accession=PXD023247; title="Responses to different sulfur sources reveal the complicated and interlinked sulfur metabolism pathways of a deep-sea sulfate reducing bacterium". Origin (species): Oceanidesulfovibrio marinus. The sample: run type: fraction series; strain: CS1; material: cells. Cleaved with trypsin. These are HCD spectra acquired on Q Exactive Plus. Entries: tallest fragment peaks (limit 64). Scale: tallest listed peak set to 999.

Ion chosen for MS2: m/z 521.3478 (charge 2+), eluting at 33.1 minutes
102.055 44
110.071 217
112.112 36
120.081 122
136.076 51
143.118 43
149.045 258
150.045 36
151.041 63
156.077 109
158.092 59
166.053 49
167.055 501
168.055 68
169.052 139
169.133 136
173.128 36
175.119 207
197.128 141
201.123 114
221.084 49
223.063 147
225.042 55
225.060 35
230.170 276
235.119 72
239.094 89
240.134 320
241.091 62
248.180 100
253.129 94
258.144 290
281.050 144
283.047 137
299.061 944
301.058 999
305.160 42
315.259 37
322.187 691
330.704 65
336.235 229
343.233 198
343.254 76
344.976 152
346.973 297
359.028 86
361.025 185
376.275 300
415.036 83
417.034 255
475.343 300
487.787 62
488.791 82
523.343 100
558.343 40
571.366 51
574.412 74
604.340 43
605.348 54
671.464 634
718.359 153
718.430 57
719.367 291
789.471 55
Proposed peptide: ISGLPVVK[+229.1629] - 0.99
Modifications: a TMT 6/10/11-plex tag on K8 | Mass error: +1.3 ppm | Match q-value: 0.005 | From protein: Inosine-5'-monophosphate dehydrogenase (guaB, A0A6P1ZEJ9) | Residues: 118-125 | Order not fixed by the main ion series: I1-S2
Fragment assignments: [(173.128, "a2+"), (201.123, "b2+"), (230.170, "tag ion"), (240.134, "b3-H2O+"), (258.144, "b3+"), (336.235, "y4++"), (376.275, "y1+"), (475.343, "y2+"), (574.412, "y3+"), (671.464, "y4+")]